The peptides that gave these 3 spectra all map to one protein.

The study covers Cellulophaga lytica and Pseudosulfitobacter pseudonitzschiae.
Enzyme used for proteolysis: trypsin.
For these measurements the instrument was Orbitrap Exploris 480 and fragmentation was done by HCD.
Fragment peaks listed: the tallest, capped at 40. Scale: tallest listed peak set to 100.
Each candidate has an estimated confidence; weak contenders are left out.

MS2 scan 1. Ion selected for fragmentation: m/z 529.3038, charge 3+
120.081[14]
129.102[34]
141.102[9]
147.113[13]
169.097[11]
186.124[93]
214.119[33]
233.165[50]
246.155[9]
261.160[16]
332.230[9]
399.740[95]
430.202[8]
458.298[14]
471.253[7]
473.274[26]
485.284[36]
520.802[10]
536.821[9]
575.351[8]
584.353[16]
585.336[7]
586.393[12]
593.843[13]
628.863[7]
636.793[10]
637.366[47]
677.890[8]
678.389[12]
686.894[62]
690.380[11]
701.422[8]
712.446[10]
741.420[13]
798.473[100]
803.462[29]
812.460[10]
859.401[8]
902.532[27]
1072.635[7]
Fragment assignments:
* 147.113 = y1
* 332.230 = y3
* 575.351 = y5
* 690.380 = y6
* 803.462 = y7
* 902.532 = y8
* 1072.635 = y10
* 536.821 = y10^2+
* 593.843 = y11^2+
* 637.366 = y12^2+
* 686.894 = y13^2+
* 214.119 = b2
* 129.102 = y1-H2O
* 677.890 = y13-H2O^2+
* 186.124 = a2
* 678.389 = y13-H2O^2+ M+1
Best hit: NVVSNGLVLDKDGKK
Estimated confidence: 0.99
Other possibilities: -

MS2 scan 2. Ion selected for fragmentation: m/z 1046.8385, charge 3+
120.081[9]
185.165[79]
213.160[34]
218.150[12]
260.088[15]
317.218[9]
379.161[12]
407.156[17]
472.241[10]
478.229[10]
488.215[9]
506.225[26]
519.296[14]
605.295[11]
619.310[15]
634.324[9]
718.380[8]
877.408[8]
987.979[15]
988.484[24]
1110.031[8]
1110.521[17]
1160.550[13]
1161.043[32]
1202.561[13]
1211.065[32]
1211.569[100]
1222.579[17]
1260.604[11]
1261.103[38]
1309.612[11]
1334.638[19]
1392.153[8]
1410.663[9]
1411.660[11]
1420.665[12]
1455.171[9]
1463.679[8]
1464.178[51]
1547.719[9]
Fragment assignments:
* 218.150 = y2
* 317.218 = y3
* 519.296 = y5
* 634.324 = y6
* 877.408 = y9
* 1222.579 = y12
* 1309.612 = y13
* 1410.663 = y14
* 1547.719 = y15
* 987.979 = y20^2+
* 1160.550 = y23^2+
* 1211.065 = y24^2+
* 1260.604 = y25^2+
* 1463.679 = y29^2+
* 213.160 = b2
* 472.241 = b5
* 619.310 = b6
* 718.380 = b7
* 1411.660 = b28^2+
* 1202.561 = y24-NH3^2+
* 1455.171 = y29-NH3^2+
* 185.165 = a2
* 260.088 = int SGD
* 407.156 = int SGDF
* 120.081 = Imm-F
* 988.484 = y20^2+ M+1
* 1161.043 = y23^2+ M+1
Best hit: VISGDFVTTEDGTGIVHTSPTFGADDAMVAK
Estimated confidence: 0.99
Other possibilities: -

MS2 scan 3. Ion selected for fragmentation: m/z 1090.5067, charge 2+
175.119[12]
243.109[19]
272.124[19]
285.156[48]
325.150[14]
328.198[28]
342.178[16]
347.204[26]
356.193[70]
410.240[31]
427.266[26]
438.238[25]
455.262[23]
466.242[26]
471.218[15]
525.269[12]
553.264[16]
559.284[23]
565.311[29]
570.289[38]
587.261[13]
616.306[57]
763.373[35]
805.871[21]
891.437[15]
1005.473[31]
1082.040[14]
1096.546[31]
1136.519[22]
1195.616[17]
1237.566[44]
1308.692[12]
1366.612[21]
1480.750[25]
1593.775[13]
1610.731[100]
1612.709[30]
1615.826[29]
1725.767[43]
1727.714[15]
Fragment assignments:
* 175.119 = y1
* 347.204 = y3
* 559.284 = y5
* 616.306 = y6
* 763.373 = y7
* 891.437 = y8
* 1005.473 = y9
* 1136.519 = y10
* 1237.566 = y11
* 1366.612 = y12
* 1610.731 = y14
* 805.871 = y14^2+
* 1725.767 = y15
* 285.156 = b3
* 356.193 = b4
* 455.262 = b5
* 570.289 = b6
* 438.238 = b5-NH3
* 553.264 = b6-NH3
* 328.198 = a4
* 427.266 = a5
* 243.109 = int NQ
* 342.178 = int GNAV
Best hit: LGNAVDPFETMNQFGPDATR
Estimated confidence: 0.99
Other possibilities: -
Looks chimeric with: AAEVDTLGDLVSFNKNDLMK/2 at m/z 1090.55, with b3 272.124, y9 1096.546, y10 1195.616, y11 1308.692, y13 1480.750

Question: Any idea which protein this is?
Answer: Isoleucine--tRNA ligase (ileS, F0REU4, Cellulophaga lytica).

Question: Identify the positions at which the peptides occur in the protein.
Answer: VISGDFVTTEDGTGIVHTSPTFGADDAMVAK (343-373), NVVSNGLVLDKDGKK (667-681), LGNAVDPFETMNQFGPDATR (686-705).

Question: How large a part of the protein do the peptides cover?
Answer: The peptides include 66 of the 1133 residues of the protein (6%).